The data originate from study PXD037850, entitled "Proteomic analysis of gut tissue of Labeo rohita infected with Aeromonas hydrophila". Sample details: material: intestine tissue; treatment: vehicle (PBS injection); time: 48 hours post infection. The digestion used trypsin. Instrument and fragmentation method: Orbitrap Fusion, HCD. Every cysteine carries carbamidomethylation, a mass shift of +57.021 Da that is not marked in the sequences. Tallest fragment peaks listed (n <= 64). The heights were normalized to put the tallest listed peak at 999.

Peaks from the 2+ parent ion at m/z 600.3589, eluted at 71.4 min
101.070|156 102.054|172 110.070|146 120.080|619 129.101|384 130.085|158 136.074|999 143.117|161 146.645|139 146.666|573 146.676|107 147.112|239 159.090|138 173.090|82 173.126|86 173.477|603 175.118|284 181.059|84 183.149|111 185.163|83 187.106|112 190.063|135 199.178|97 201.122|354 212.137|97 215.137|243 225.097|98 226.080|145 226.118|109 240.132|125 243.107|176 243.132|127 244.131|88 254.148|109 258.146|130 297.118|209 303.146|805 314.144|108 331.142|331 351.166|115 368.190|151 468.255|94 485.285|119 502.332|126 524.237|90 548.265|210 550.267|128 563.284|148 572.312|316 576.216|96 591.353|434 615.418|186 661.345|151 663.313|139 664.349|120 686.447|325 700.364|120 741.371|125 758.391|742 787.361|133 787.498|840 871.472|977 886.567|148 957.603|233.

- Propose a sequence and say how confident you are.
  QNAVTALLLTR [0.99]

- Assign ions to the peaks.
  101.070 a1, 175.118 y1, 225.097 b2-H2O, 226.080 b2-NH3, 243.107 b2, 297.118 b3-NH3, 314.144 b3, 502.332 y4, 591.353 precursor-H2O++, 615.418 y5, 686.447 y6, 787.498 y7, 886.567 y8, 957.603 y9

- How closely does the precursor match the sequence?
  The computed m/z is 600.3590; the error is therefore -0.1 ppm.

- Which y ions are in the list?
  y1, y4, y5, y6, y7, y8 and y9.

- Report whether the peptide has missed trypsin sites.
  Zero.